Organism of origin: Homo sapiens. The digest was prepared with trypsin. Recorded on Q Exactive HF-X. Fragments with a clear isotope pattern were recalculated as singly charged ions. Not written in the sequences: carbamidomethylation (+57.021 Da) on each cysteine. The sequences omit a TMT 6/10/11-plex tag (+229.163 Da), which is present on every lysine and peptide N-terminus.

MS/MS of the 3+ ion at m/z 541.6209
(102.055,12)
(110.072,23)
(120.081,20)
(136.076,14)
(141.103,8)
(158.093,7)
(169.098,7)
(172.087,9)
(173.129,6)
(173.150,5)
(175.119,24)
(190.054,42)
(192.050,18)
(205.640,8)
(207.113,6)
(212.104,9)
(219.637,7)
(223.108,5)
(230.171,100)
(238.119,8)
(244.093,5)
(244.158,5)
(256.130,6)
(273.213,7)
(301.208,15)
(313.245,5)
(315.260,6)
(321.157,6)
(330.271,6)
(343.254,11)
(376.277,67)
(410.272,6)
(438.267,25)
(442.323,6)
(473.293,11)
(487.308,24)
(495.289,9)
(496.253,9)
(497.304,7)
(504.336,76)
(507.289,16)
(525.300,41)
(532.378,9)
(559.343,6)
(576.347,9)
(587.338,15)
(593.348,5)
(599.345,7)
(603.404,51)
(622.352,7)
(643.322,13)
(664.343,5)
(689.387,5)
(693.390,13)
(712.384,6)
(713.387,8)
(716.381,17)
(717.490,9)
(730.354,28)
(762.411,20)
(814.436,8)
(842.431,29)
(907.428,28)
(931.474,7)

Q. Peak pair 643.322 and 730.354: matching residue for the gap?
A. A difference of 87.032 is observed; it matches serine (S), residue mass 87.032.

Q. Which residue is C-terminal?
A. Arginine, written R.

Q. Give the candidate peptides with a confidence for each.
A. AHSPASLSFASYR
Match confidence: secure

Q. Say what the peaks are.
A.
mz,ion
230.171,cleaved tag
525.300,b3
730.354,y6
438.267,b2
175.119,y1
110.072,immonium H
120.081,immonium F
762.411,b6-H2O
507.289,b3-H2O
301.208,b1
136.076,immonium Y
693.390,b5
643.322,y5
496.253,y4
238.119,internal-SPA-H2O
622.352,b4
219.637,b2++
273.213,a1
497.304,a3
158.093,y1-NH3
321.157,y2-NH3
410.272,a2
256.130,internal-SPA

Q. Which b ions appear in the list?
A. b1, b2, b3, b4 and b5.

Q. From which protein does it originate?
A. Protein mono-ADP-ribosyltransferase PARP4 (PARP4, Q9UKK3), residues 1333 to 1345.

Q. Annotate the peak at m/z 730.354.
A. mz=730.354; ion=y6; description=the last 6 residues (SFASYR), charge 1+

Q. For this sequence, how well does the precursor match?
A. That is an error of -0.4 ppm, since the calculated m/z is 541.6211.